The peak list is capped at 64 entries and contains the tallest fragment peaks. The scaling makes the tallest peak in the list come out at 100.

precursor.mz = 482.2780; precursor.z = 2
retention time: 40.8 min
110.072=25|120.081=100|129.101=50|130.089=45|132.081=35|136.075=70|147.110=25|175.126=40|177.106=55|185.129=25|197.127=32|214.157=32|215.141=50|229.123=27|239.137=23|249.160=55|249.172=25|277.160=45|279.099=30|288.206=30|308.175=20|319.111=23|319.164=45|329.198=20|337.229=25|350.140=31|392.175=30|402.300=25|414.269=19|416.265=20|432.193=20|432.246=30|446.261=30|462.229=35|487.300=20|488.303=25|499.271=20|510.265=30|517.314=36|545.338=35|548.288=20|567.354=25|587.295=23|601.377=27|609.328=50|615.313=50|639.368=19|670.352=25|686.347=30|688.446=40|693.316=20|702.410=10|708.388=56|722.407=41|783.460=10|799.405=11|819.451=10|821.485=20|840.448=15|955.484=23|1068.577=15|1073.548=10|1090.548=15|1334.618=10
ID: AALYIIGDK 0.90
Modifications: none
Monoisotopic mass: 962.5437 Da
Mass error: -2.3 ppm
Bonds covered: 6 of 8
Protein: Myotubularin-related protein 5 (Sbf1, Q6ZPE2)
Location: 1324-1332
Taxon: Mus musculus
Order not fixed by the main ion series: D8-K9
Ion assignments:
110.072=25 [none]|120.081=100 [none]|129.101=50 [y1-H2O]|130.089=45 [none]|132.081=35 [none]|136.075=70 [imm Y]|147.110=25 [none]|175.126=40 [none]|177.106=55 [none]|185.129=25 [none]|197.127=32 [none]|214.157=32 [none]|215.141=50 [none]|229.123=27 [none]|239.137=23 [none]|249.160=55 [none]|249.172=25 [none]|277.160=45 [none]|279.099=30 [none]|288.206=30 [none]|308.175=20 [none]|319.111=23 [none]|319.164=45 [y3]|329.198=20 [none]|337.229=25 [none]|350.140=31 [none]|392.175=30 [none]|402.300=25 [none]|414.269=19 [none]|416.265=20 [none]|432.193=20 [none]|432.246=30 [y4]|446.261=30 [none]|462.229=35 [none]|487.300=20 [none]|488.303=25 [none]|499.271=20 [none]|510.265=30 [none]|517.314=36 [none]|545.338=35 [y5]|548.288=20 [none]|567.354=25 [none]|587.295=23 [none]|601.377=27 [none]|609.328=50 [none]|615.313=50 [none]|639.368=19 [none]|670.352=25 [none]|686.347=30 [none]|688.446=40 [none]|693.316=20 [none]|702.410=10 [b7]|708.388=56 [y6]|722.407=41 [none]|783.460=10 [none]|799.405=11 [none]|819.451=10 [none]|821.485=20 [y7]|840.448=15 [none]|955.484=23 [none]|1068.577=15 [none]|1073.548=10 [none]|1090.548=15 [none]|1334.618=10 [none]

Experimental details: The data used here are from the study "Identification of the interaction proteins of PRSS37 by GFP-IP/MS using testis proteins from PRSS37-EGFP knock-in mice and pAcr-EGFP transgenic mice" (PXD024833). Species: Mus musculus. Conditions of this sample: material: testis; genotype: PRSS37-EGFP knock-in heterozygous; extract: anti-GFP immunoprecipitation. The enzyme used for digestion was trypsin. The mass spectrometer was TripleTOF 5600.